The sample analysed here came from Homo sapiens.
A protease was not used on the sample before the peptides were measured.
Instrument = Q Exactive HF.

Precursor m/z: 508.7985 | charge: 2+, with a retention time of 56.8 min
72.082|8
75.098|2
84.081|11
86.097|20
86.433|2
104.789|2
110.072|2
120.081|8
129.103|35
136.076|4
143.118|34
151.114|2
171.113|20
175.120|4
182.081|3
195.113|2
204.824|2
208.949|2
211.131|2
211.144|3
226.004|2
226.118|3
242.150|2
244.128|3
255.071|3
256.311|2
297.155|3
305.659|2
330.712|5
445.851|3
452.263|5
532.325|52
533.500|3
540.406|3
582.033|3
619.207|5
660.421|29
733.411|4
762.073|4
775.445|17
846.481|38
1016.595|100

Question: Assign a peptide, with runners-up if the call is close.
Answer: GLADKPLFR (firm, 99%)

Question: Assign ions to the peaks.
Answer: imm. K-NH3 84.081, imm. L/I 86.097, imm. F 120.081, a2+ 143.118, b2+ 171.113, y1+ 175.120, internal PL 211.144, b3+ 242.150, internal DK 244.128, y5++ 330.712, y4+ 532.325, y5+ 660.421, y6+ 775.445, y7+ 846.481, prec+ 1016.595

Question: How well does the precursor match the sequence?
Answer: The m/z should be 508.7980 in theory, so the error is +1.0 ppm.

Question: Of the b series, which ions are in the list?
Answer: b2 and b3.

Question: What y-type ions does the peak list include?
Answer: y1, y4, y5, y6 and y7.